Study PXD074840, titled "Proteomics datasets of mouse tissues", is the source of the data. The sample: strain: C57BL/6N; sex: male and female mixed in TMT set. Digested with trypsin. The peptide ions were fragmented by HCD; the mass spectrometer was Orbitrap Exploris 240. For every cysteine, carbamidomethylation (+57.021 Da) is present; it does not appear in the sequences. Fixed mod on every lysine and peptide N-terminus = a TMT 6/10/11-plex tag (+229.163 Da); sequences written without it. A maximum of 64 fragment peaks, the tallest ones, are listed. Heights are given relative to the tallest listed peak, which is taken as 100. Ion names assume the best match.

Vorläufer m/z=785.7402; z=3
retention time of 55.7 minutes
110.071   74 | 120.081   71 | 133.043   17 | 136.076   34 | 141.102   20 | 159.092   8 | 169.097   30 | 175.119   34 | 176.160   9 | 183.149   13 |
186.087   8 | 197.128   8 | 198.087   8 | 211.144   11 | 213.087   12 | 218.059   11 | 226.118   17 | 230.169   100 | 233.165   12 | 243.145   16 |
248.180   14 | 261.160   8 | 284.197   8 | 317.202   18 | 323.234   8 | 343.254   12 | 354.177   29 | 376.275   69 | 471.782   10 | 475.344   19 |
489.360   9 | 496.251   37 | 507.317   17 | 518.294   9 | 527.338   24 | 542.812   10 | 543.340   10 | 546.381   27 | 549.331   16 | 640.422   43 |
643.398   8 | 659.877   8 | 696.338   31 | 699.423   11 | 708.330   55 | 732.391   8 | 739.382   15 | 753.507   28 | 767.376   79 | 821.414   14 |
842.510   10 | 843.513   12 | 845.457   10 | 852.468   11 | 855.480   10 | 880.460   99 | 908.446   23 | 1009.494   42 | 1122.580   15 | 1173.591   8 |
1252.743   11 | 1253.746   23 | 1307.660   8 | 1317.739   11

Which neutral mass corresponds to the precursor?
Neutral mass = 3 × (m/z − 1.00728) = 2354.199 Da.

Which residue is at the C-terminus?
That is arginine (R).

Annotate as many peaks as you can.
230.169 whole tag; 880.460 b6+; 767.376 b5+; 708.330 y6+; 1009.494 y9+; 496.251 y4+; 136.076 imm. Y; 175.119 y1+; 696.338 b4+; 354.177 int PAGQ; 908.446 y8+; 226.118 int PAG; 739.382 a5+; 1122.580 y10+; 821.414 y7+; 852.468 a6+; 1307.660 y12+

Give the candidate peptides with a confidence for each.
YESSALPAGQLTSLPDYASR
Confidence: 99%

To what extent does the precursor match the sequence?
Error in ppm: +1.3 (calculated m/z 785.7392).